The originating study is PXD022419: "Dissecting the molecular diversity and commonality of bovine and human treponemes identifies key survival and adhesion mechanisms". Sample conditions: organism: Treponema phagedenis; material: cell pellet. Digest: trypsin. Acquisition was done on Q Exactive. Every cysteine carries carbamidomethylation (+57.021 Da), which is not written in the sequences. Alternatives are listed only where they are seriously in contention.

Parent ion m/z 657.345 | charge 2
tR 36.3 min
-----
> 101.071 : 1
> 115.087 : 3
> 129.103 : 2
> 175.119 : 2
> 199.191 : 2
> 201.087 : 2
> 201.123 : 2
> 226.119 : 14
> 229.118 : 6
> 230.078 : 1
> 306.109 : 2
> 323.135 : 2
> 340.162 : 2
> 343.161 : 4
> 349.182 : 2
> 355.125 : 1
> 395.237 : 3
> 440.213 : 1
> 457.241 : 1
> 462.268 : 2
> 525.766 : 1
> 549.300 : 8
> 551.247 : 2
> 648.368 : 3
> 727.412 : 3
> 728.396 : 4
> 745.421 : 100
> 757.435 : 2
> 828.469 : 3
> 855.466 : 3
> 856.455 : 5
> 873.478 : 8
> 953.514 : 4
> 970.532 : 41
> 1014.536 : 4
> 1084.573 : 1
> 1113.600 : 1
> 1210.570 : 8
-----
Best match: AEVGEANAVNLAR
Assignment confidence: probable
Other possibilities: none found
Modifications: none
Chemical formula: C54H92N18O20
Calculated mass: 1312.6735 Da
Backbone bonds with an ion: 5 of 12
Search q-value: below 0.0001
Order not fixed by the main ion series: A1-E2, G4-E5, N7-A12
Assignments:
* 175.119 = y1
* 201.087 = b2
* 757.435 = y7
* 828.469 = y8
* 1014.536 = y10
* 1113.600 = y11
Likely interfering peptide: LDNPQPVSLSSR [z=2] - b2 229.118, b3 343.161, y3 349.182, b4 440.213, y4 462.268, y5 549.300, y6 648.368, y7 745.421, y8 873.478, y9 970.532, y10 1084.573